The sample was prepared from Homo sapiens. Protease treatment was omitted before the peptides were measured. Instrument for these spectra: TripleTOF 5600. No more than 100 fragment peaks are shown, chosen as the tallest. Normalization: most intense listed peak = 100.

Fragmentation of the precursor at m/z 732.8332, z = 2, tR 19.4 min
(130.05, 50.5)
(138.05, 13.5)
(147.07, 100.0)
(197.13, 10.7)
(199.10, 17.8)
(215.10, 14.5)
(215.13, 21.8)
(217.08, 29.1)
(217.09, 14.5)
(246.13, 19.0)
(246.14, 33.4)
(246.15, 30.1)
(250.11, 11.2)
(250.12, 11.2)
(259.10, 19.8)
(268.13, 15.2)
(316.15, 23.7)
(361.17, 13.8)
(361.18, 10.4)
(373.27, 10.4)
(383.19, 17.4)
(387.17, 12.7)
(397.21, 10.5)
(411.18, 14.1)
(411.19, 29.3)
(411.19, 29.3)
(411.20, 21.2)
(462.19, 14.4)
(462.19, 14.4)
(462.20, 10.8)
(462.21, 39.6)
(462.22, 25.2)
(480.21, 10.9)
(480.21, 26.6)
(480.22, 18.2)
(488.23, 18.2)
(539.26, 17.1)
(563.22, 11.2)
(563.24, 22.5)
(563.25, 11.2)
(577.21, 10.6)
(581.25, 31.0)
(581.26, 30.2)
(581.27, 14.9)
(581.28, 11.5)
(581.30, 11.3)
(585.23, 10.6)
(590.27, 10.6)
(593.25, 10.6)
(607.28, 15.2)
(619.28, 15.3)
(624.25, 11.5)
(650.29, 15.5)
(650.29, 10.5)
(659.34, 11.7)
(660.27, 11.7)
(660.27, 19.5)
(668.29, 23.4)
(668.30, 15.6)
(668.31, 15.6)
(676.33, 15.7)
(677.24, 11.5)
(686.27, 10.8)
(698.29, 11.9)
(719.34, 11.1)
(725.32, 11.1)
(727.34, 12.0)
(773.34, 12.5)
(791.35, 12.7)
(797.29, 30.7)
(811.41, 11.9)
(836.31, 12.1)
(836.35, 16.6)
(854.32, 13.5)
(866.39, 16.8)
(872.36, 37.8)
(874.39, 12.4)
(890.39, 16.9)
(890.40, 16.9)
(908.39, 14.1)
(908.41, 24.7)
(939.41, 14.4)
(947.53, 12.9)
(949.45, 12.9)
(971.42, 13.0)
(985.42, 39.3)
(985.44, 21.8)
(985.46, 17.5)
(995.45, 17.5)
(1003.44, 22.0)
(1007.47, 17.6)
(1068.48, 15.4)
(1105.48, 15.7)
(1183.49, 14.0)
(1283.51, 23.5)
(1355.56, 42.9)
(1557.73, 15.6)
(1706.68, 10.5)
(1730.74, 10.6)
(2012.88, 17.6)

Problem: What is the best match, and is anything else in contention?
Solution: [Gln->pyro-Glu]-QTPTSTSCTITDVQ (confident, 99%)

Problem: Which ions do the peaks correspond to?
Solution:
y1 147.07
y2 246.14
y3 361.17
y4 462.22
y6 676.33
y8 866.39
b4 411.19
b7 686.27
b9 890.39
b10 1003.44
y1-NH3 130.05
y6-NH3 659.34
y9-H2O 949.45
b5-H2O 480.21
b6-H2O 581.26
b7-H2O 668.29
b9-H2O 872.36
b10-H2O 985.42
a4 383.19
internal-TDV 316.15

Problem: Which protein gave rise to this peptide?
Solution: Interleukin-27 subunit beta (EBI3, Q14213), residues 82 to 95.

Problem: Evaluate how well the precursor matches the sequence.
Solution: Theoretical m/z 732.8298; mass error +4.7 ppm.

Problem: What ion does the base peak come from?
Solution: Ion y1 is the peak at m/z 147.07: the last residue (Q), charge 1+.

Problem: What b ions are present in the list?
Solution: b4, b7, b9 and b10.